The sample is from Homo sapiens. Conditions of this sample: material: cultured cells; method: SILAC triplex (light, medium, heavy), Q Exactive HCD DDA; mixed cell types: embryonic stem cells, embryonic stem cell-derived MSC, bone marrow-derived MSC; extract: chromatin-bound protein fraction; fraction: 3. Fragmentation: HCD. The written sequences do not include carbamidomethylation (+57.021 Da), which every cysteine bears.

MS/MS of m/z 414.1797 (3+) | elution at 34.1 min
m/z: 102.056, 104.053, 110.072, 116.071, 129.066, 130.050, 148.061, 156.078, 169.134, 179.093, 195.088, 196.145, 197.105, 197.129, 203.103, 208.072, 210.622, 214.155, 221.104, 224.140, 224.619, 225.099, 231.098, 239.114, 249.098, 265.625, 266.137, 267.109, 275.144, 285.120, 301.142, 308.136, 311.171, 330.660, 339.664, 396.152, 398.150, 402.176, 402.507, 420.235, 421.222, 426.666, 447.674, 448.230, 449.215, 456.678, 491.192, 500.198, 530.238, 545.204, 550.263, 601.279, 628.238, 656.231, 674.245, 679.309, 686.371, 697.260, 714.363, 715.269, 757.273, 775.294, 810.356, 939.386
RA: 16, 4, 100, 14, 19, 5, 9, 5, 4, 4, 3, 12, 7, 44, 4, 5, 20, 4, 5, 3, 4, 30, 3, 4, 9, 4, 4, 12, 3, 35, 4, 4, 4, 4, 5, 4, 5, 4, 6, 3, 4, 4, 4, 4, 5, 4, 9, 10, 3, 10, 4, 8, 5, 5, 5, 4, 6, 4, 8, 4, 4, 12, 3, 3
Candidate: QISHTEMEHE
Certainty: high
Close rivals: -
Mods: none; Molecular formula: C50H77N15O20S; Error: -1.4 ppm; Backbone bonds with an ion: 7 of 9; Source protein: DNA damage-binding protein 1 (DDB1, Q16531); Location: 528-537; Protein's organism: Homo sapiens
Peak labels: E immonium = 102.056, M immonium = 104.053, H immonium = 110.072, y1-H2O = 130.050, y1 = 148.061, internal SH-CO = 197.105, internal TE-CO = 203.103, a2 = 214.155, internal HT-H2O = 221.104, b2-H2O = 224.140, b4-H2O^2 = 224.619, internal SH = 225.099, internal TE = 231.098, internal HT = 239.114, y2-H2O = 267.109, b5-H2O^2 = 275.144, y2 = 285.120, b3-H2O = 311.171, b6-H2O^2 = 339.664, y3-H2O = 396.152, internal MEH = 398.150, y7-H2O^2 = 447.674, b4-H2O = 448.230, b4-NH3 = 449.215, y7^2 = 456.678, y8-H2O^2 = 491.192, y8^2 = 500.198, y4 = 545.204, b5-NH3 = 550.263, y5-H2O = 656.231, y5 = 674.245, b6-NH3 = 679.309, y6 = 775.294, b8-NH3 = 939.386